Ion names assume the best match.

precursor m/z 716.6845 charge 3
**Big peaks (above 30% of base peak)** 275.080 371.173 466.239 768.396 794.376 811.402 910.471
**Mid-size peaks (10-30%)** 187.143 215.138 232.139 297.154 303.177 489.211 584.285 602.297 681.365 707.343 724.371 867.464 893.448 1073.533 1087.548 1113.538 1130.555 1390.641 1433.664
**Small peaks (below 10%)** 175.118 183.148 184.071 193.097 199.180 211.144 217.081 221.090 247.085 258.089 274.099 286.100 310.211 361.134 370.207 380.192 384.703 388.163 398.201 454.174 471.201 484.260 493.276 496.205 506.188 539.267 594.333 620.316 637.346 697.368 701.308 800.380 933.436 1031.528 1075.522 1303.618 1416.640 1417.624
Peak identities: y1 175.118, y2 232.139, y3 303.177, y4 466.239, y5 637.346, y6 724.371, y7 811.402, y8 910.471, y9 1073.533, y10 1130.555, y13 1433.664, b3 275.080, b4 388.163, b5 489.211, b6 602.297, y5-17 620.316, y6-17 707.343, y7-17 794.376, y8-17 893.448, y10-17 1113.538, y13-17 1416.640, b5-18 471.201, b6-18 584.285, b7-18 697.368, a3 247.085, int. IT-28 187.143, int. GY-28 193.097, int. IT 215.138, int. SE 217.081, int. GY 221.090, int. SSEG 361.134
Best hit: GGC[Carbamidomethyl]ITLISSEGYVSSK[Carbamyl]YAGR
Confidence: probable
PTMs: carbamidomethylation on C3 and carbamylation on K16
Molecular formula: C91H146N26O32S
Mass error: -0.0 ppm
Matched intensity: 63%
Precursor neutral mass: 2147.032 Da
Order taken from the database: G1-C3, S8-E10

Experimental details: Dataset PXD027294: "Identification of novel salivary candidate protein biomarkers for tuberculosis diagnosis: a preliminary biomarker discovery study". The sample originates from Homo sapiens. The digestion used trypsin. Instrument: Q Exactive (fragmentation by HCD).